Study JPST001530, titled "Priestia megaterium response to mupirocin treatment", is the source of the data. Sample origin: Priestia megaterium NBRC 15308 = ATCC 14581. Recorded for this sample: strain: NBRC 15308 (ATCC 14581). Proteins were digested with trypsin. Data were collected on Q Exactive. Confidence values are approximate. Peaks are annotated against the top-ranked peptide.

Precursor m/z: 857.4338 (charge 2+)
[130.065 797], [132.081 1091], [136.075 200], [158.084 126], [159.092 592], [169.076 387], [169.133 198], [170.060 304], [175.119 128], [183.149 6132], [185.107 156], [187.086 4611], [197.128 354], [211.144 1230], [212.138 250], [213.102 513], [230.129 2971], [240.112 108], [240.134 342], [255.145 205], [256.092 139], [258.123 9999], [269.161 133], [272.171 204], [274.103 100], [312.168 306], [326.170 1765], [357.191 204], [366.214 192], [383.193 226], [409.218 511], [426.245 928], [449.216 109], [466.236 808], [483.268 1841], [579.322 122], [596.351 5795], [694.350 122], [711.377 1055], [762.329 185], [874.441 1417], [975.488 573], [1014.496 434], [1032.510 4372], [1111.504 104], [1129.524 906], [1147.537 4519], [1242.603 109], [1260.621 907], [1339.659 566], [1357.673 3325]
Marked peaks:
175.119 → y1 +R
272.171 → y2 +P
426.245 → y4 +PG
483.268 → y5 +G
596.351 → y6 +L
711.377 → y7 +D
874.441 → y8 +Y
975.488 → y9 +T
1032.510 → y10 +G
1147.537 → y11 +D
1260.621 → y12 +I
1357.673 → y13 +P
258.123 → b2 +AW
357.191 → b3 +V
255.145 → y2-NH3
312.168 → y3-NH3
409.218 → y4-NH3
466.236 → y5-NH3
579.322 → y6-NH3
694.350 → y7-NH3
1014.496 → y10-H2O
1129.524 → y11-H2O
1242.603 → y12-H2O
1339.659 → y13-H2O
240.112 → b2-H2O
230.129 → a2
169.133 → VP-CO internal
183.149 → PI-CO internal
197.128 → VP internal
211.144 → PI internal
256.092 → DGT-H2O internal
274.103 → DGT internal
326.170 → PID internal
383.193 → PIDG internal
136.075 → imm. Y
159.092 → imm. W
Call: AWVPIDGTYDLGPGPR
Confidence in the match: almost certain, 98%
Runners-up: none close
Modified residues: none | Molecular formula: C79H116N20O23 | Bond coverage: 13 of 15 | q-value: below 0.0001 | Protein's organism: Priestia megaterium